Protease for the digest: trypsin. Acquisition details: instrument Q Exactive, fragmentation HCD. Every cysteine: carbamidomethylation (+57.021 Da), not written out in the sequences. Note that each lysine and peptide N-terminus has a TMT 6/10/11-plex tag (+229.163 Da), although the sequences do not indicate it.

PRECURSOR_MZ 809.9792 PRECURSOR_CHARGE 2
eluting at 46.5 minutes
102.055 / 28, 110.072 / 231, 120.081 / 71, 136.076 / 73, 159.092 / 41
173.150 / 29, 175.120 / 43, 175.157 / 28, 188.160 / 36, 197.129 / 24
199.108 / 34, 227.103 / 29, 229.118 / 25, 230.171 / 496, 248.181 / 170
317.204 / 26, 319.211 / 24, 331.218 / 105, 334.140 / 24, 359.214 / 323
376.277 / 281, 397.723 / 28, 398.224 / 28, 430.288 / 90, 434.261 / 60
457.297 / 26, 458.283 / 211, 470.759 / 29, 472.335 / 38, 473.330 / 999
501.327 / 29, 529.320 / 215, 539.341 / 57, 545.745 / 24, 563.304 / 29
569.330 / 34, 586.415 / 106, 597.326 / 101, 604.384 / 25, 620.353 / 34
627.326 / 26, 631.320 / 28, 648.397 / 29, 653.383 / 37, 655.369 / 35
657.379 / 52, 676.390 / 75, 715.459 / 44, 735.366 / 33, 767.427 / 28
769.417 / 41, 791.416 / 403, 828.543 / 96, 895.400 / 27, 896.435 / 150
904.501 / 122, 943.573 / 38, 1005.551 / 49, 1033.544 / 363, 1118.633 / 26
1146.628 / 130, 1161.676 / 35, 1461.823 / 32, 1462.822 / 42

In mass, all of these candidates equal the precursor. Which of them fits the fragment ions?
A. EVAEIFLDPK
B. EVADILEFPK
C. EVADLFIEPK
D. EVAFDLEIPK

D
The b and y ion matches total 7 for A, 7 for B, 9 for C and 15 for D.

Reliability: firm
What each peak is: 376.277 is y1 | 473.330 is y2 | 586.415 is y3 | 715.459 is y4 | 828.543 is y5 | 943.573 is y6 | 1161.676 is y8 | 359.214 is b1 | 458.283 is b2 | 529.320 is b3 | 676.390 is b4 | 791.416 is b5 | 904.501 is b6 | 1033.544 is b7 | 1146.628 is b8 | 331.218 is a1 | 430.288 is a2 | 501.327 is a3 | 648.397 is a4 | 1005.551 is a7 | 1118.633 is a8 | 229.118 is internal-DL | 334.140 is internal-AFD | 102.055 is Imm-E | 120.081 is Imm-F | 230.171 is tag ion